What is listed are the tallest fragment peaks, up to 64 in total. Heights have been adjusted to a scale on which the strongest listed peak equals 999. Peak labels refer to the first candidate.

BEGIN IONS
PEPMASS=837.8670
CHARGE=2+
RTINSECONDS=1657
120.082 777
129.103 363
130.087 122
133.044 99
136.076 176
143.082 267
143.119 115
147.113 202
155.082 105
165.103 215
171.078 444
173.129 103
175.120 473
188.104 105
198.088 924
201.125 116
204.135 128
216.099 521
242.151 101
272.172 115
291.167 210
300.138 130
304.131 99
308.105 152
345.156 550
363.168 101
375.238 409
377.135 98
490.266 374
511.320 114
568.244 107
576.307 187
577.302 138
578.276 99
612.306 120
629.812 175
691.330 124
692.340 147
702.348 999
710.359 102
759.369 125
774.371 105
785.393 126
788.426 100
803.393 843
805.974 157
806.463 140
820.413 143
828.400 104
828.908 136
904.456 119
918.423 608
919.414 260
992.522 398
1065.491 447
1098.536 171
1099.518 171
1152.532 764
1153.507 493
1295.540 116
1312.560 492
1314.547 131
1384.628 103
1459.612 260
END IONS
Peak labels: y6 at 702.348, b2-H2O at 198.088, y7 at 803.393, imm(F) at 120.082, y10 at 1152.532, y8 at 918.423, b3-H2O at 345.156, b2 at 216.099, y11 at 1312.560, y1 at 175.120, y9 at 1065.491, y3 at 375.238, y4 at 490.266, y12 at 1459.612, y7-H2O at 785.393, internal-SI at 201.125, y11-NH3 at 1295.540, y10-NH3++ at 568.244, a2 at 188.104, internal-SI-CO at 173.129, b3 at 363.168, imm(C(cam)) at 133.044
Candidate peptides:
- (+57.02)-GTFC(+57.02)SFDTPDDSIR (likely)

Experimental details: Sample organism: Homo sapiens. Pediatric focal segmental glomerulosclerosis patients were compared by steroid response to find proteins and pathways linked to steroid resistance. Formalin-fixed paraffin-embedded renal biopsies from steroid-sensitive and steroid-resistant patients were profiled by label-free LC-MS/MS proteomics. The sample: material: kidney biopsy, formalin-fixed paraffin-embedded; clinical group: focal segmental glomerulosclerosis (children). Proteins were subjected to digestion with trypsin. Precursors were fragmented using HCD; instrument: Q Exactive HF.